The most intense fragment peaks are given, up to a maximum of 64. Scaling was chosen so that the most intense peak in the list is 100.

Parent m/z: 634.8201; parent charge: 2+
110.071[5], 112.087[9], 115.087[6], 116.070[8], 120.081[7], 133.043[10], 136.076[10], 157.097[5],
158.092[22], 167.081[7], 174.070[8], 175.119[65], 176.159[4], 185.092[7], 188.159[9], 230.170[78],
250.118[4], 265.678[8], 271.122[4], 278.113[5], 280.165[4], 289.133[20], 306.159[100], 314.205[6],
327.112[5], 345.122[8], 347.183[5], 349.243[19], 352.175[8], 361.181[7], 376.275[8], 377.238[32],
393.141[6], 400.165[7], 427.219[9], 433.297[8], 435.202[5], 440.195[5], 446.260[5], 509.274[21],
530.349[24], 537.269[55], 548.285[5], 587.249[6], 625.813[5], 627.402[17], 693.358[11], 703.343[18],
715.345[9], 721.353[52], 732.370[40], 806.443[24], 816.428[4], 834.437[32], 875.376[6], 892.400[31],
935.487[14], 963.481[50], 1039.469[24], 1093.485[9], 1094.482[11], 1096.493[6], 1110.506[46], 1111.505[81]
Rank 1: [+229.1629]-FC[+57.0215]PSIEMR (very high, 99%)
Modified residues: a TMT 6/10/11-plex tag on the N-terminus and carbamidomethylation on C2
Error: +0.0 ppm
Bond coverage: 6 of 7
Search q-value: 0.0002
Source protein: Urocanate hydratase (Uroc1, Q8VC12)
Protein's organism: Mus musculus
Stretches of unproven order: P3-S4
Explained peaks: imm(R-NH3) at 112.09, imm(F) at 120.08, imm(C(cam)) at 133.04, PS-CO internal at 157.10, y1-NH3 at 158.09, PS-H2O internal at 167.08, y1 at 175.12, PS internal at 185.09, whole tag at 230.17, y2-NH3 at 289.13, y2 at 306.16, C[+57.0215]PS-H2O internal at 327.11, C[+57.0215]PS internal at 345.12, a1 at 349.24, b1 at 377.24, PSIE internal at 427.22, y3 at 435.20, a2 at 509.27, b2 at 537.27, y4 at 548.29, precursor-H2O(2+) at 625.81, a4 at 693.36, b4-H2O at 703.34, y6-NH3 at 715.35, b4 at 721.35, y6 at 732.37, a5 at 806.44, b5-H2O at 816.43, b5 at 834.44, y7-NH3 at 875.38, y7 at 892.40, a6 at 935.49, b6 at 963.48

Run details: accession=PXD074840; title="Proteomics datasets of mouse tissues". The analysed material came from Mus musculus. Recorded for this sample: strain: C57BL/6N; sex: male and female mixed in TMT set. Proteins were subjected to digestion with trypsin. Fragment spectra were generated by HCD and measured on Orbitrap Exploris 240.